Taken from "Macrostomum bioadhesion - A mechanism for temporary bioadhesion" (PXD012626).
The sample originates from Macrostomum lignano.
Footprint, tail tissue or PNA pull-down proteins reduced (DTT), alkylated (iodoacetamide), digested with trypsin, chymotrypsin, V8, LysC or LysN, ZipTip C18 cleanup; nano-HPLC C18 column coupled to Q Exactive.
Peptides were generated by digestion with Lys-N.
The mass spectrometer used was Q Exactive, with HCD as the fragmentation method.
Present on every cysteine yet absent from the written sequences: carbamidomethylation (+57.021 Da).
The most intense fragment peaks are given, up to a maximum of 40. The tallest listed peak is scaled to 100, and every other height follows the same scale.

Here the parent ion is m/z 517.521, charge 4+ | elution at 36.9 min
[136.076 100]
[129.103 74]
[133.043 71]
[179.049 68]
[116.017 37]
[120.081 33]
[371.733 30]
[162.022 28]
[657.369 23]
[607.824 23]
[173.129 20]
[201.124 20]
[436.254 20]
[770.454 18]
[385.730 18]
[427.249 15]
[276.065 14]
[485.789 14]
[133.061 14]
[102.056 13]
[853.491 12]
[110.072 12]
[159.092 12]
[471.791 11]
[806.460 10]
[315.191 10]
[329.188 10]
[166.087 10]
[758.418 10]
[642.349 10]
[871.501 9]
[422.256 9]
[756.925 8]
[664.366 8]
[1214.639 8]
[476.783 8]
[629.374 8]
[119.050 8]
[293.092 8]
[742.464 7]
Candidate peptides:
- KTRDGVITVEDLKGVYNC 99%
Mods: only the fixed ones | Formula: C88H147N25O30S | Calculated mass: 2066.0466 Da | Share of listed intensity explained: 64% | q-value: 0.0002 | Measured neutral mass: 2066.055 Da
Fragment assignments: 102.056 -> imm. E, 133.043 -> imm. C(cam), 136.076 -> imm. Y, 173.129 -> int TV-CO, 179.049 -> y1, 201.124 -> int TV, 276.065 -> y2-NH3, 293.092 -> y2, 329.188 -> b6++, 385.730 -> b7++, 427.249 -> b8-H2O++, 436.254 -> b8++, 476.783 -> b9-H2O++, 485.789 -> b9++, 607.824 -> b11++, 629.374 -> a6, 657.369 -> b6, 664.366 -> b12++, 742.464 -> a7, 756.925 -> b14++, 770.454 -> b7, 806.460 -> b15++, 853.491 -> b8-H2O, 871.501 -> b8, 1214.639 -> b11